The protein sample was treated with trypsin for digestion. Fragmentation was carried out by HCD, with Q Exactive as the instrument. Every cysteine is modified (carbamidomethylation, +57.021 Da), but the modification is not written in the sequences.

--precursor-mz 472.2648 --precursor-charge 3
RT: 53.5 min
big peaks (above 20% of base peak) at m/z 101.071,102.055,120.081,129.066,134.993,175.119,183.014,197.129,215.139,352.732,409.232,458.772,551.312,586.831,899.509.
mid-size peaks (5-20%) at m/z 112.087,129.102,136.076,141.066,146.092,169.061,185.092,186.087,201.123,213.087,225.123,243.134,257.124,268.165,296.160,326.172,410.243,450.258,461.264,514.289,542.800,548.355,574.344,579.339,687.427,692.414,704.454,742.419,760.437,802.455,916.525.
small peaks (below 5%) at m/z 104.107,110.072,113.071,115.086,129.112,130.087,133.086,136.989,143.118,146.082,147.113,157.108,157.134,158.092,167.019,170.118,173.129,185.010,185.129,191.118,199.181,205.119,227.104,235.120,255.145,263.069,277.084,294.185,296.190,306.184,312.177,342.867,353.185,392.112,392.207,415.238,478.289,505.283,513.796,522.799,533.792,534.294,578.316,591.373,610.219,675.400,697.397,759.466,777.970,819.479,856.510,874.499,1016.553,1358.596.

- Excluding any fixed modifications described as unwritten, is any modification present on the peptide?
  No reportable modification.

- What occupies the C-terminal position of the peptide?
  R = arginine.

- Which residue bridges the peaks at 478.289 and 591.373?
  With a residue mass of 113.084, leucine or isoleucine (L/I) matches the gap of 113.084.

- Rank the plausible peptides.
  ELAGQPDLLFRR (0.99)

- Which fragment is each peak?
    101.071 Q immonium
  102.055 a1
  112.087 R-NH3 immonium
  120.081 F immonium
  129.066 internal AG
  129.112 R immonium
  157.108 y1-H2O
  157.134 internal LA-CO
  158.092 y1-NH3
  175.119 y1
  185.092 internal PD-CO
  185.129 internal LA
  186.087 internal GQ
  213.087 internal PD
  215.139 a2
  225.123 b2-H2O
  243.134 b2
  257.124 internal AGQ
  296.160 b3-H2O
  296.190 y4++
  326.172 internal PDL
  352.732 y5++
  353.185 b4-H2O
  410.243 y6++
  450.258 y7-NH3++
  458.772 y7++
  461.264 y3-NH3
  478.289 y3
  513.796 y8-H2O++
  514.289 y8-NH3++
  522.799 y8++
  542.800 y9-NH3++
  551.312 y9++
  574.344 y4-NH3
  578.316 y10-NH3++
  586.831 y10++
  591.373 y4
  687.427 y5-NH3
  704.454 y5
  802.455 y6-NH3
  819.479 y6
  899.509 y7-NH3

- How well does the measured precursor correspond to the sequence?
  The deviation from the calculated m/z of 472.2649 is -0.2 ppm.

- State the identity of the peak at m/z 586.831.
  Ion y10++ is the peak at m/z 586.831: the last 10 residues (AGQPDLLFRR), charge 2+.

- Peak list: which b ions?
  b2.